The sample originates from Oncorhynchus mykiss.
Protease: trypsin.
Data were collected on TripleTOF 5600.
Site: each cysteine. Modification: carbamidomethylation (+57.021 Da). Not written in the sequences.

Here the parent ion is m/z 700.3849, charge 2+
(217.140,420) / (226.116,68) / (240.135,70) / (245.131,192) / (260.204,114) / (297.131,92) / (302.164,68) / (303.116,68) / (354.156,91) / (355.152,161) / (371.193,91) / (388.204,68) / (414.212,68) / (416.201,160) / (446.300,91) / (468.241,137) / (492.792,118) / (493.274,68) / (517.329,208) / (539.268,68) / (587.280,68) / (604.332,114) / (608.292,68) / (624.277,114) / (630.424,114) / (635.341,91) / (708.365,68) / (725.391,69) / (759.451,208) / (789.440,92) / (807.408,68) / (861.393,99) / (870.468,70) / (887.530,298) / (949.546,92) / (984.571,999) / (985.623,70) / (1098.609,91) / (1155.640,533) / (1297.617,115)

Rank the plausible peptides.
LMGNPQELASVLK [almost certain]

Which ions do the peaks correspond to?
446.300: y4
517.329: y5
630.424: y6
759.451: y7
887.530: y8
984.571: y9
492.792: y9++
1098.609: y10
1155.640: y11
245.131: b2
416.201: b4
635.341: y12-NH3++
624.277: b6-NH3
217.140: a2
388.204: a4
371.193: internal QEL

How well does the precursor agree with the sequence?
The m/z calculates to 700.3843, so the error is +0.8 ppm.

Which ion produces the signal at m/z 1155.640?
m/z 1155.640 is y11: the last 11 residues (GNPQELASVLK), charge 1+.

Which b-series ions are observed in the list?
b2 and b4.

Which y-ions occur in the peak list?
y4, y5, y6, y7, y8, y9, y10 and y11.